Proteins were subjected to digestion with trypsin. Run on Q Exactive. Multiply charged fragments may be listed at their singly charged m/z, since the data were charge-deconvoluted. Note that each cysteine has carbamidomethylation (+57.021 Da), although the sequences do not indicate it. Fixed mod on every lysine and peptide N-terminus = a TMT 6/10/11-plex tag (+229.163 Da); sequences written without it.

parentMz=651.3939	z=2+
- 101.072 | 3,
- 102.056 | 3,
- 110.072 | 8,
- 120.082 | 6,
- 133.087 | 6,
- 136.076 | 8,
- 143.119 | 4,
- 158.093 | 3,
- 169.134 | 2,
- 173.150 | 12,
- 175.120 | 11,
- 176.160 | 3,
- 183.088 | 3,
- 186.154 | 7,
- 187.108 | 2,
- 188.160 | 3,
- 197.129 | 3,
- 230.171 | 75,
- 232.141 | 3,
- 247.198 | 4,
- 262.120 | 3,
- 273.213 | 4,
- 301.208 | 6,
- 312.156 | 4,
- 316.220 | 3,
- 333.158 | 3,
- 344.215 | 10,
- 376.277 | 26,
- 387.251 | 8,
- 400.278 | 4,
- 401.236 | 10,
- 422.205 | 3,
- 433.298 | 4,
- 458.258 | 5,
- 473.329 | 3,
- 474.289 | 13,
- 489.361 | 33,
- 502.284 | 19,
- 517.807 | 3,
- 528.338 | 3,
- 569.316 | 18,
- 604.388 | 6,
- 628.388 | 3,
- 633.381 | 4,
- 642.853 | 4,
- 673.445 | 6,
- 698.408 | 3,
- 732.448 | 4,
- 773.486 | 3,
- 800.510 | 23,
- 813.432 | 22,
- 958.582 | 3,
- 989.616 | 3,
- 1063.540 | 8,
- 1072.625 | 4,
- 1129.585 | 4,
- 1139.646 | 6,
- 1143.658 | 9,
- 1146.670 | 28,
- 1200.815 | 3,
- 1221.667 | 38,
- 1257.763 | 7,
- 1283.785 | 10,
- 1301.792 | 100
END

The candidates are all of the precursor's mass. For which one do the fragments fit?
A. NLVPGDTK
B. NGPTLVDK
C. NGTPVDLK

It is C, NGTPVDLK.

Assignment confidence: 0.99
Fragment assignments: 1301.792 is prec, 230.171 is intact tag, 489.361 is y2, 376.277 is y1, 800.510 is y5, 813.432 is b6, 502.284 is b3, 474.289 is a3, 344.215 is b1, 401.236 is b2, 604.388 is y3, 312.156 is int(PVD), 958.582 is y7, 316.220 is a1, 698.408 is b5